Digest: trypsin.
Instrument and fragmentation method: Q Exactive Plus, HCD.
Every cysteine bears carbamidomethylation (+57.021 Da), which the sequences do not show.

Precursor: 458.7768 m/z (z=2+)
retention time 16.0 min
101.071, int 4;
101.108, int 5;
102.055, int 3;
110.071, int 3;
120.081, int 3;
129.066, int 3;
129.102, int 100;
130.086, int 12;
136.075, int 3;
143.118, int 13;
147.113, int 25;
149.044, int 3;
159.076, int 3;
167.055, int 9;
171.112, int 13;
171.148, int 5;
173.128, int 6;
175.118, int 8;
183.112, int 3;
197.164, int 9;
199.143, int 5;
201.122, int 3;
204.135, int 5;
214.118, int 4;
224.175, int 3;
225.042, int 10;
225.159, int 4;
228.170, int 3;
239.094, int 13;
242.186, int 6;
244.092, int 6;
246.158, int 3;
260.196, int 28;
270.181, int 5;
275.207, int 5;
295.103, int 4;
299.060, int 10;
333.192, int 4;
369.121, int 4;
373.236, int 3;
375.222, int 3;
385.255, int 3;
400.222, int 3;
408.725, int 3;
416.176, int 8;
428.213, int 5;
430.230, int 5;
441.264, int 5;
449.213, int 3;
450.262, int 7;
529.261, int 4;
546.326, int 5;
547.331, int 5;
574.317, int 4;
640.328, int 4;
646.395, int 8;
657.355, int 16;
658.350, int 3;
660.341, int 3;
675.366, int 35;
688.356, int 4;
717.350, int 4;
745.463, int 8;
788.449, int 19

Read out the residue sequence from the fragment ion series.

The uncharged mass of the precursor at m/z 458.7768 (2+) is 915.539 Da.

The y series goes from the C-terminus, and its starting value is water plus a proton (19.018):
y1 147.113: +128.095 = K
y2 260.196: +113.083 = L/I
y3 375.222: +115.026 = D
y5 574.317: +199.095 = possibly A + Q (order not shown)
y6 675.366: +101.049 = T
y7 788.449: +113.083 = L/I
From the last y ion to the intact peptide (MH+): 128.10 = K

b-ion series, N-terminus onward, starting at 1.007 (a proton):
b2 242.186: +241.179 = possibly K + L/I (order not shown)
b? 657.355: +415.169 = an unread stretch
What remains between the final b ion and the whole peptide (MH+, less water)? 241.18 = possibly K + L/I (order not shown)

Result: KLT[199.095]DLK, incomplete where a mass is shown. Read L as L or I.

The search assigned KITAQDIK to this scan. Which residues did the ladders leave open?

AQ accounts for the 199.095 gap (calc. 199.096).
Total: 915.539 Da calculated, 915.539 Da from the precursor.

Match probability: 99%
Peaks accounted for:
- y1-H2O, 129.102
- y6, 675.366
- y2, 260.196
- y1, 147.113
- y7, 788.449
- b6, 657.355
- y1-NH3, 130.086
- int(TAQD), 416.176
- precursor-NH3²⁺, 450.262
- b2, 242.186
- int(AQDI), 428.213
- a1, 101.108
- imm(Q), 101.071
- b2-NH3, 225.159
- b6-NH3, 640.328
- y5, 574.317
- b2-H2O, 224.175
- y3, 375.222